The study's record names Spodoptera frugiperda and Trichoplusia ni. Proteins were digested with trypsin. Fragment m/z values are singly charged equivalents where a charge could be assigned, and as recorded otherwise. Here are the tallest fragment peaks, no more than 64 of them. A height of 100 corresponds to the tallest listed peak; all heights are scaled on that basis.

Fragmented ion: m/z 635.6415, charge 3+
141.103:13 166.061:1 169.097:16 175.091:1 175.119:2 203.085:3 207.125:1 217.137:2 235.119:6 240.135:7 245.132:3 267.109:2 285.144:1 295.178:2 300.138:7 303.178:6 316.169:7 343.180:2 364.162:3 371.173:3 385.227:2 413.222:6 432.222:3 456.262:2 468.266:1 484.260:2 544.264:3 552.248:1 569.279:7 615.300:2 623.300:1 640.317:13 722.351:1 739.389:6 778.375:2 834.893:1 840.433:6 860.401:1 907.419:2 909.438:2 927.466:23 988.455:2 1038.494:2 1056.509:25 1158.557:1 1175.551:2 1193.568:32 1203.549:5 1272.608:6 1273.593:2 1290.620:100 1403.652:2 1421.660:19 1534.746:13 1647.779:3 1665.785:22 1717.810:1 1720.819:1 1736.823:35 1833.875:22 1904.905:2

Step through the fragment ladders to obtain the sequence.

The precursor is at m/z 635.6415, its charge is 3+, and its neutral mass is 1903.903 Da.

y series, read from the C-terminus, starting from water plus a proton (19.018):
y1 175.119: +156.101 = R
y2 303.178: +128.059 = Q
y3 432.222: +129.044 = E
y4 569.279: +137.057 = H
y5 640.317: +71.038 = A
y6 739.389: +99.072 = V
y7 840.433: +101.044 = T
y8 927.466: +87.033 = S
y9 1056.509: +129.043 = E
y10 1193.568: +137.059 = H
y11 1290.620: +97.052 = P
y12 1421.660: +131.040 = M
y13 1534.746: +113.086 = L/I
y14 1665.785: +131.039 = M
y15 1736.823: +71.038 = A
y16 1833.875: +97.052 = P
What remains between the final y ion and the whole peptide (MH+)? 71.03 = A

From a start of one proton (1.007), the b ions read from the N-terminal end:
b2 169.097: +168.090 = a gap that fits A + P (order open)
b3 240.135: +71.038 = A
b4 371.173: +131.038 = M
b5 484.260: +113.087 = L/I
b6 615.300: +131.040 = M

The peptide in the match is APAMLMPHESTVAHEQR, at 1903.903 Da by calculation. The ladders do not distinguish L from I.

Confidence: secure
Fragment annotation: {"a2": 141.103, "b2": 169.097, "AM-28 internal": 175.091, "y1": 175.119, "AM internal": 203.085, "PH-28 internal": 207.125, "ML-28 internal": 217.137, "PH internal": 235.119, "b3": 240.135, "ML internal": 245.132, "HE internal": 267.109, "y4^2": 285.144, "PAM internal": 300.138, "y2": 303.178, "AML internal": 316.169, "a4": 343.180, "PHE internal": 364.162, "b4": 371.173, "PAML internal": 413.222, "y3": 432.222, "a5": 456.262, "b5": 484.260, "PAMLM internal": 544.264, "y4-17": 552.248, "y4": 569.279, "b6": 615.300, "y5": 640.317, "y6": 739.389, "y7": 840.433, "y15-17^2": 860.401, "y8": 927.466, "y9-18": 1038.494, "y9": 1056.509, "y10-18": 1175.551, "y10": 1193.568, "y11-18": 1272.608, "y11-17": 1273.593, "y11": 1290.620, "y12-18": 1403.652, "y12": 1421.660, "y13": 1534.746, "y14-18": 1647.779, "y14": 1665.785, "y15": 1736.823, "y16": 1833.875, "prec": 1904.905}